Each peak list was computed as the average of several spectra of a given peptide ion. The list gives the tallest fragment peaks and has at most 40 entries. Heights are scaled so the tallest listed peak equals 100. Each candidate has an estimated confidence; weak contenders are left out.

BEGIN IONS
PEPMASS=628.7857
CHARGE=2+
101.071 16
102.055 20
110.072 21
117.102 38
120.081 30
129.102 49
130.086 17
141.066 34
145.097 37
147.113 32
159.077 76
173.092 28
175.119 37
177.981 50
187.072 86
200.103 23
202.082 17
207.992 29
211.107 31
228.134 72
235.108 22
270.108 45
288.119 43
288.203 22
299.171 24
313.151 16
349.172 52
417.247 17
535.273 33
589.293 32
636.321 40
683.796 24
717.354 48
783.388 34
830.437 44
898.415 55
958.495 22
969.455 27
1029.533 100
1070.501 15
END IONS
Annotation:
147.113 y1 +K
349.172 y3 +SD
535.273 y5 +SV
636.321 y6 +T
783.388 y7 +F
898.415 y8 +D
969.455 y9 +A
1070.501 y10 +T
187.072 b2 +GE
288.119 b3 +T
129.102 y1-H2O
130.086 y1-NH3
270.108 b3-H2O
159.077 a2
145.097 int. TA-CO
173.092 int. TA
102.055 imm. E
120.081 imm. F
Top candidate: GETADFTSVSDK
Confidence: very strong
Could also be: none
Modified residues: none; Chemical formula: C52H81N13O23; Monoisotopic mass: 1255.5568 Da; Bond coverage: 8 of 11; Stretches of unproven order: G1-E2, S8-V9, S10-D11

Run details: Source species: Escherichia coli. Fragment ions were generated by HCD.